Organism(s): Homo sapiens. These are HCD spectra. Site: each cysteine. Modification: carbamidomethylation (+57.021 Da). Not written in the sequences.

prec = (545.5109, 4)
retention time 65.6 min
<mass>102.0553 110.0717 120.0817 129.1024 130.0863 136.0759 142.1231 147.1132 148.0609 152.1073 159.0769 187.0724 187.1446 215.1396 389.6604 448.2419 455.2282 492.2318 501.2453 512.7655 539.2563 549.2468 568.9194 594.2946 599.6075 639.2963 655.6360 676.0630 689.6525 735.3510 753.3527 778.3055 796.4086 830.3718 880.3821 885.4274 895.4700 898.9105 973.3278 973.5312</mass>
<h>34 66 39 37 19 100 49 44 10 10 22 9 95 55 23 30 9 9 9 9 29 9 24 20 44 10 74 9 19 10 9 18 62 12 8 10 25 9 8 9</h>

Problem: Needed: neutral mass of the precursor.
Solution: 2178.014 Da; that is (m/z − 1.00728) times 4.

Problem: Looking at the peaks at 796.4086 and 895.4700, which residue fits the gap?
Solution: The distance between the peaks is 99.0614, which fits the residue mass of valine (V), 99.0684.

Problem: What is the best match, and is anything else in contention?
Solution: {"ITPAHDQNDYEVGQRHGLE": "near certain"}

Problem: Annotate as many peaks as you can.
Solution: immonium Y at 136.0759, a2 at 187.1446, y17+++ at 655.6360, immonium H at 110.0717, y7 at 796.4086, b2 at 215.1396, y15+++ at 599.6075, immonium E at 102.0553, y8++ at 448.2419, y8 at 895.4700, y10++ at 594.2946, y14++ at 830.3718, y1 at 148.0609, y9++ at 512.7655, y15++ at 898.9105, y4 at 455.2282, int PAHDQ at 549.2468

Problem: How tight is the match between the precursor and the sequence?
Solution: Referenced to the computed m/z of 545.5095, the error is +2.5 ppm.

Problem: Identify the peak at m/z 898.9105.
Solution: mz=898.9105; ion=y15++; description=the last 15 residues (HDQNDYEVGQRHGLE), charge 2+

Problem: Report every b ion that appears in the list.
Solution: b2.

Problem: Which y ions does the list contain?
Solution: y1, y4, y7, y8, y9, y10, y14, y15 and y17.